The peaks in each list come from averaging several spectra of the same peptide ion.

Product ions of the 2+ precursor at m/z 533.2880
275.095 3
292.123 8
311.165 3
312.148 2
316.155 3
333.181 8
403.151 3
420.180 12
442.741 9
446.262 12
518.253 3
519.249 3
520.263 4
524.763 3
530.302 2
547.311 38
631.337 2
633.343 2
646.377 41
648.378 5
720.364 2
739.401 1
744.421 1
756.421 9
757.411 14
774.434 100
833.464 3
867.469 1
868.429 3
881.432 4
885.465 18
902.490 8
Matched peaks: 275.095 [b2-NH3], 292.123 [b2], 316.155 [y3-NH3], 333.181 [y3], 403.151 [b3-NH3], 420.180 [b3], 442.741 [y8-H2O++], 446.262 [y4], 519.249 [b4], 524.763 [p-NH3++], 547.311 [y5], 646.377 [y6], 756.421 [y7-H2O], 757.411 [y7-NH3], 774.434 [y7], 885.465 [y8-NH3], 902.490 [y8]
Rank 1: YQQVTLASR
Estimated probability: 99%
Elemental formula: C46H76N14O15 | Calculated mass: 1064.5615 Da | Order not fixed by the main ion series: A7-R9

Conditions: Sample source (organism): Zea mays. Fragmentation technique: CID.